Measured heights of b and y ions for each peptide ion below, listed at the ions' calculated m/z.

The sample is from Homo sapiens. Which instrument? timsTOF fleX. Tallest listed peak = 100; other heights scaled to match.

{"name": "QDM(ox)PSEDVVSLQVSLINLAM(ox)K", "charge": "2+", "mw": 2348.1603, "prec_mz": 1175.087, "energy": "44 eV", "productMz": [365.1853,592.3123,705.3964,818.4804,819.2825,905.5125,918.3510,1017.4194,1132.6394,1431.8240,1444.6625], "intensity": [53,48,12,37,100,10,35,28,27,73,10], "label": ["y3","y5","y6","y7","b7","y8","b8","b9","y10","y13","b13"]}

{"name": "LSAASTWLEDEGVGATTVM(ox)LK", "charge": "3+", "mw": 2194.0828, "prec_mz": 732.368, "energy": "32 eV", "productMz": [343.1976,407.2323,506.3007,531.2773,607.3484,618.8107,708.3961,717.3566,779.4332,830.4407,832.9136,836.4546,935.5230,959.4833,962.4720,992.5445,997.9906,1074.5103,1121.5870,1203.5529,1236.6140,1260.5742,1416.6642], "intensity": [23,21,63,59,14,45,23,15,44,28,77,100,50,32,34,31,19,28,32,29,14,26,16], "label": ["b4","y3","y4","b6","y5","y12++","y6","b7","y7","b8","y15++","y8","y9","b9","y18++","y10","y19++","b10","y11","b11","y12","b12","b14"]}

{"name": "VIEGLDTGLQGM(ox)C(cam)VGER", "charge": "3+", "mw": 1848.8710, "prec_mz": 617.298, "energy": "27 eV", "productMz": [342.2024,361.1830,399.2238,412.6731,460.2514,512.3079,533.2444,561.7552,620.2820,627.3348,669.7925,726.3345,728.3825,754.8452,767.3174,785.4040,819.3665,824.3389,875.9086,898.4880,952.3975,1065.4816,1083.5681,1122.5031,1223.5508,1230.6035], "intensity": [40,30,49,59,59,76,75,79,55,47,9,100,49,75,54,47,58,95,54,42,67,33,49,63,49,31], "label": ["b3","y3","b4","y7++","y4","b5","y9++","y10++","y5","b6","y12++","y13++","b7","y14++","y6","b8","y15++","y7","y16++","b9","y8","y9","b11","y10","y11","b12"]}

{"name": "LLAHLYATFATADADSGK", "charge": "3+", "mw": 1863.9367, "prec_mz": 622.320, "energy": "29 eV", "productMz": [291.1663,406.1932,435.2714,442.2554,477.2303,515.7897,548.3555,551.3082,592.2573,601.8320,659.3015,663.2944,711.4188,764.3421,782.4559,819.8915,835.3792,876.4336,883.5036,982.4476,1030.5720,1083.4952,1101.6091], "intensity": [45,32,49,21,68,66,41,62,85,64,15,100,42,49,52,39,59,7,37,23,41,14,55], "label": ["y3","y4","b4","b8++","y5","b9++","b5","b10++","y6","b11++","y13++","y7","b6","y8","b7","y16++","y9","y17++","b8","y10","b9","y11","b10"]}

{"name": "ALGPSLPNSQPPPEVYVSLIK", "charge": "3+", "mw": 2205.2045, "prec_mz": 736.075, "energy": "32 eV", "productMz": [260.1969,411.2602,524.3079,539.3188,559.3813,572.8342,621.3607,636.3715,722.4447,750.4145,821.5131,834.4538,837.4465,950.5557,965.5051,983.0382,1011.5490,1047.6085,1144.6613,1241.7140], "intensity": [11,30,17,15,7,3,100,9,20,15,14,26,44,18,39,17,28,10,21,11], "label": ["y2","y7++","y9++","b6","y5","y10++","y11++","b7","y6","b8","y7","y15++","b9","y8","b10","y18++","y19++","y9","y10","y11"]}

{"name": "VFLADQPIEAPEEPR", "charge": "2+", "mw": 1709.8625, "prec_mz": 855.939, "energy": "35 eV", "productMz": [627.3097,674.3508,698.3468,827.3893,940.4734,1037.5262,1084.5674,1165.5848,1351.6488], "intensity": [100,53,66,32,46,77,33,29,12], "label": ["y5","b6","y6","y7","y8","y9","b10","y10","y12"]}

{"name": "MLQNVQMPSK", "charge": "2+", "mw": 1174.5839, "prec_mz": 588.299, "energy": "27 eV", "productMz": [245.1318,331.1976,373.1904,462.2381,487.2333,586.3018,590.2966,689.3651,714.3604,803.4080,845.4008,931.4666,942.4536,1044.5507], "intensity": [36,20,65,14,36,78,25,51,46,74,59,100,34,29], "label": ["b2","y3","b3","y4","b4","b5","y5","y6","b6","y7","b7","y8","b8","y9"]}

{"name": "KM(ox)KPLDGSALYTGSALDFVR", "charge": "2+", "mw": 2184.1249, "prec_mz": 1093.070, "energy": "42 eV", "productMz": [404.2326,421.2558,729.3964,965.5051,1128.5684], "intensity": [15,100,69,49,30], "label": ["b3","y3","b6","y9","y10"]}

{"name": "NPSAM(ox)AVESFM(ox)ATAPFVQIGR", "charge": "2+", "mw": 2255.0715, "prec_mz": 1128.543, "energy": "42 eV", "productMz": [588.2446,816.3557,816.4727,887.5098,1268.5286], "intensity": [61,94,100,97,61], "label": ["b6","b8","y7","y8","b12"]}

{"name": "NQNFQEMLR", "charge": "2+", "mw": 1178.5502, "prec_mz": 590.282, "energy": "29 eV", "productMz": [419.2435,504.2201,548.2861,632.2787,676.3447,761.3213,823.4131,937.4560,1005.4459], "intensity": [43,47,16,35,42,19,54,100,28], "label": ["y3","b4","y4","b5","y5","b6","y6","y7","b8"]}